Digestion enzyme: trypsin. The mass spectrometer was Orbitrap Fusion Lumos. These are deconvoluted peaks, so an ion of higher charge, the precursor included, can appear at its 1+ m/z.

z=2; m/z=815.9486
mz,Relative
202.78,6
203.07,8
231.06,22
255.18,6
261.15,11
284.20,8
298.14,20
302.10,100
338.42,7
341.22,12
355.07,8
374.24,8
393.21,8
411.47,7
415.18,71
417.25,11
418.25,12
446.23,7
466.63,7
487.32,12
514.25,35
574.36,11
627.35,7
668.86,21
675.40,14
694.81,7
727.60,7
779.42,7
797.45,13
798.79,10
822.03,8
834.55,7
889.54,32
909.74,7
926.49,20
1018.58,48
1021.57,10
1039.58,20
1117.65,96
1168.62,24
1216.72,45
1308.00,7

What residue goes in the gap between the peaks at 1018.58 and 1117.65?
Observed difference: 99.07. Matching residue: valine (V). Residue mass: 99.07.

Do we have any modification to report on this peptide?
Negative.

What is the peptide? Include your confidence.
DDALVVETITSLLNK 99%

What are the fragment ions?
mz,ion
261.15,y2
374.24,y3
487.32,y4
574.36,y5
675.40,y6
889.54,y8
1018.58,y9
1117.65,y10
1216.72,y11
231.06,b2
302.10,b3
415.18,b4
514.25,b5
203.07,a2
284.20,internal ALV
341.22,internal LLN